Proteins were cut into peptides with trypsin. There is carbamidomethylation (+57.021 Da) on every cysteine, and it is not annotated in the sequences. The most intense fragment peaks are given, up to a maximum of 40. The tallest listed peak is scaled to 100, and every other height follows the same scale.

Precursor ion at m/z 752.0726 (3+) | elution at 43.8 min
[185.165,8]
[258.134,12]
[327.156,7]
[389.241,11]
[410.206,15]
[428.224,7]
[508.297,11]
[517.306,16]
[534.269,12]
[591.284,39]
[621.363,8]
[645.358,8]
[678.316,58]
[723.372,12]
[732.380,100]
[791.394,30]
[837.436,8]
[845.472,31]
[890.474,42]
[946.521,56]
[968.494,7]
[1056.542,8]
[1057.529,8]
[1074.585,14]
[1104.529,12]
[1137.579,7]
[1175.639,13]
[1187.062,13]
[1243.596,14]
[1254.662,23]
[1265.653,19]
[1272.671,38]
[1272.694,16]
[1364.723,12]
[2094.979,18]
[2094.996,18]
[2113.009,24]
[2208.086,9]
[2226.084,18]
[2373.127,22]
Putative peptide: VQEVLKEPDGGLVVLSGGGTSGR
Conf.: 90%
Monoisotopic mass: 2253.1965 Da; Precursor error: -0.2 ppm; Share of listed intensity explained: 26%; Bond coverage: 6 of 22; Neutral mass: 2253.196 Da; Order taken from the database: V1-L12, G18-R23
Peak labels:
y6 534.269
y7 591.284
y8 678.316
y9 791.394
y10 890.474
b12 1265.653
b13 1364.723